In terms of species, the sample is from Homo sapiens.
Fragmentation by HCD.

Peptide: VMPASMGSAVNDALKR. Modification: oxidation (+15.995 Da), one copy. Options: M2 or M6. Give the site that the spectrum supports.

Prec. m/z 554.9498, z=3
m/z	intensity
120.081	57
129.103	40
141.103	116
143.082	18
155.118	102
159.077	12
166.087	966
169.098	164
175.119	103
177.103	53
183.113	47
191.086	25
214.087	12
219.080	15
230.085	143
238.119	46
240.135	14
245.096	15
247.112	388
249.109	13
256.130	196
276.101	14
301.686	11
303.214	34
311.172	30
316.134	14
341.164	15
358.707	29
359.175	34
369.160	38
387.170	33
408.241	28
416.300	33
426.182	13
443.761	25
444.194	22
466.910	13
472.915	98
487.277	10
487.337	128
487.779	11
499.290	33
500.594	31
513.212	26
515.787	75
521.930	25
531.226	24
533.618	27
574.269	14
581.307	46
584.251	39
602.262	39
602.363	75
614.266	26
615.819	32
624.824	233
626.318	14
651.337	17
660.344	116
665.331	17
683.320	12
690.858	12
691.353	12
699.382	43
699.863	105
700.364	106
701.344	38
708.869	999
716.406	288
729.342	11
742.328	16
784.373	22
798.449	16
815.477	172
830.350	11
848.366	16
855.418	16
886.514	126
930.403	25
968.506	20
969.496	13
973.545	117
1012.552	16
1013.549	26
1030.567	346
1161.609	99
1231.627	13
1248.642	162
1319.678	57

The modification lies on M2, hence VM(+15.99)PASMGSAVNDALKR. Fits M2, not M6: b_2 at 247.112, y_12++ at 624.824 and y_14++ at 708.869.

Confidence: 99%
Peak assignments: 175.119 y_1; 303.214 y_2; 416.300 y_3; 487.337 y_4; 602.363 y_5; 301.686 y_5++; 716.406 y_6; 358.707 y_6++; 815.477 y_7; 408.241 y_7++; 886.514 y_8; 443.761 y_8++; 973.545 y_9; 487.277 y_9++; 1030.567 y_10; 515.787 y_10++; 1161.609 y_11; 581.307 y_11++; 1248.642 y_12; 624.824 y_12++; 1319.678 y_13; 660.344 y_13++; 708.869 y_14++; 472.915 y_14+++; 521.930 y_15+++; 247.112 b_2; 848.366 b_9; 699.382 y_6-NH3; 798.449 y_7-NH3; 1012.552 y_10-H2O; 1013.549 y_10-NH3; 615.819 y_12-H2O++; 651.337 y_13-H2O++; 699.863 y_14-H2O++; 183.113 b_2-CH4SO; 784.373 b_9-CH4SO; 830.350 b_9-H2O; 533.618 precursor-CH4SO+++; 141.103 int. PA-CO; 159.077 int. AS; 169.098 int. PA; 191.086 int. SM-CO; 219.080 int. SM; 238.119 int. PAS-H2O; 245.096 int. M(+15.99)P; 256.130 int. PAS; 276.101 int. SMG; 316.134 int. M(+15.99)PA; 387.170 int. PASM; 444.194 int. PASMG; 531.226 int. PASMGS; 487.779 y_9++ isotope; 700.364 y_14-H2O++ isotope